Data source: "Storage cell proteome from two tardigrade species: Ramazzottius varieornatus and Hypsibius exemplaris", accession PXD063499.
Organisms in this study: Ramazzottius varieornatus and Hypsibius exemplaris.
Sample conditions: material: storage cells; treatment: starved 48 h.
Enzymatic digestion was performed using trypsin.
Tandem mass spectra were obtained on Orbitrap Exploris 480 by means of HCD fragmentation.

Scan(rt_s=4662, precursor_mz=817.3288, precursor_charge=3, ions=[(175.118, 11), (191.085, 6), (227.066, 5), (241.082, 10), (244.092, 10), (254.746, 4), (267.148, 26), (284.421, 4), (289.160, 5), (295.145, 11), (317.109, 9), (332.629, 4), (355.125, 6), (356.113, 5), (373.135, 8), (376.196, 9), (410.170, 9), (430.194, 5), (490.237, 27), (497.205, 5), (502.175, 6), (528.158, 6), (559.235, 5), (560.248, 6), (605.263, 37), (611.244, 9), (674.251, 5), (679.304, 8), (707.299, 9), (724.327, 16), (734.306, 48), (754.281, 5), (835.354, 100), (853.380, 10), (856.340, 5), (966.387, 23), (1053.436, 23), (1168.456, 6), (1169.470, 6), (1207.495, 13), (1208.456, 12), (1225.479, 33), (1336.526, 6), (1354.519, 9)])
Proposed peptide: FFDSNIEDQEGDSMTEDNSNR - 0.99
Modifications: none; Elemental formula: C98H144N28O44S; Error: +1.4 ppm; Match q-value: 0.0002; From protein: Uncharacterized protein (RvY_09625-1, A0A1D1VA16); Species: Ramazzottius varieornatus; Order taken from the database: D8-Q9
Ion assignments: 175.118 -> y(1); 289.160 -> y(2); 376.196 -> y(3); 490.237 -> y(4); 605.263 -> y(5); 734.306 -> y(6); 835.354 -> y(7); 966.387 -> y(8); 1053.436 -> y(9); 1168.456 -> y(10); 1354.519 -> y(12); 295.145 -> b(2); 410.170 -> b(3); 497.205 -> b(4); 611.244 -> b(5); 724.327 -> b(6); 853.380 -> b(7); 1225.479 -> b(10); 1336.526 -> y(12)-18; 707.299 -> b(6)-17; 1207.495 -> b(10)-18; 1208.456 -> b(10)-17; 267.148 -> a(2); 244.092 -> internal DQ; 317.109 -> internal DSN; 355.125 -> internal EDQ-18; 373.135 -> internal EDQ; 430.194 -> internal DSNI; 502.175 -> internal EDQE; 1169.470 -> y(10) iso1